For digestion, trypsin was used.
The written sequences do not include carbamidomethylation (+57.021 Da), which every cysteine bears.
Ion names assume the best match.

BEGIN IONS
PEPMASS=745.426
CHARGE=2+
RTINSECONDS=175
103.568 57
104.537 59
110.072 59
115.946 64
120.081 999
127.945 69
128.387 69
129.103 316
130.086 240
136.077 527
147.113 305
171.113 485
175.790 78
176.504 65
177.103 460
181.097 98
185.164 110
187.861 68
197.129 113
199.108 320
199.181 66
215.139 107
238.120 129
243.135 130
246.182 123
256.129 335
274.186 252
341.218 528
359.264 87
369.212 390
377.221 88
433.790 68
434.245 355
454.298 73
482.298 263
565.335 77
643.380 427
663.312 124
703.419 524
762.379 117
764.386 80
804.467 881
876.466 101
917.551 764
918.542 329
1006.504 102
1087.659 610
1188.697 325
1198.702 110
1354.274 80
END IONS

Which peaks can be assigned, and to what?
y1 +K: 147.113
y2 +V: 246.182
y3 +M: 377.221
y4 +G: 434.245
y7 +GLV: 703.419
y8 +T: 804.467
y9 +L: 917.551
y11 +GL: 1087.659
y12 +T: 1188.697
y13++ +P: 643.380
y1-H2O: 129.103
y1-NH3: 130.086
a2: 177.103
internal GL: 171.113
internal PT-H2O: 181.097
internal LT-H2O: 197.129
internal PT: 199.108
internal LT: 215.139
internal PTG-H2O: 238.120
internal PTG: 256.129
internal PTGL: 369.212
internal PTGLL: 482.298
F immonium: 120.081

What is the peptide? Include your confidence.
GFPTGLLTGLVGMVK
Assignment confidence: 0.99
Alternative assignments: nothing close

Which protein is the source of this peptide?
DNA polymerase I (polA, P56105, Helicobacter pylori), residues 38 to 52.